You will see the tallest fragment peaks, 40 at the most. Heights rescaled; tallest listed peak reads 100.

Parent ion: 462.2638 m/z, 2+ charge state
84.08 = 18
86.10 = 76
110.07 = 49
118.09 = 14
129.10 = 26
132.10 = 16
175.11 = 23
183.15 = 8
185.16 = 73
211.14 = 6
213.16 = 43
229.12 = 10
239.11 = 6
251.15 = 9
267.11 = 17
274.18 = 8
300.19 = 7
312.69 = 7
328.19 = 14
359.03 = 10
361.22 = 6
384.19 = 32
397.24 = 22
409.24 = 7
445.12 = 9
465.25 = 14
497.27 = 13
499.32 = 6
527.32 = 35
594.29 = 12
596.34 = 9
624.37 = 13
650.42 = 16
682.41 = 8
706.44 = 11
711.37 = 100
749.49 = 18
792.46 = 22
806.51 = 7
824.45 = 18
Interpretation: VLDVIHEV
Confidence in the match: moderate
Next best: VIDVIHEV [very weak]
The sequence fits with Ile and with Leu.
Measured neutral mass: 922.513 Da
Annotated peaks for the first candidate: 86.10 = Imm-L/I | 110.07 = Imm-H | 118.09 = y(1) | 185.16 = a(2) | 213.16 = b(2) | 229.12 = y(2)-H2O | 239.11 = internal-HE-CO | 251.15 = internal-IH | 267.11 = internal-HE | 300.19 = a(3) | 328.19 = b(3) | 384.19 = y(3) | 409.24 = b(4)-H2O | 465.25 = internal-DVIH | 497.27 = y(4) | 596.34 = y(5) | 711.37 = y(6) | 824.45 = y(7)
Probably co-isolated: KIPTPIVGV (2+), giving 175.11 = y(2) | 274.18 = y(3) | 650.42 = b(6) | 682.41 = y(7) | 749.49 = b(7) | 806.51 = b(8)

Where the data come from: The sample was taken from Homo sapiens. Recorded for this sample: run type: fraction series; strain: SK-N-MC expressing HLA-A*02:01; material: cells; health: Ewing sarcoma; treatment: interferon gamma; dose: 100 IU/mL; time: 24 h; extract: HLA class I peptides (bb7.2 immunoprecipitation); fraction: 10. Data were acquired on peptides that had not been treated with a protease. Measured on Orbitrap Fusion (HCD).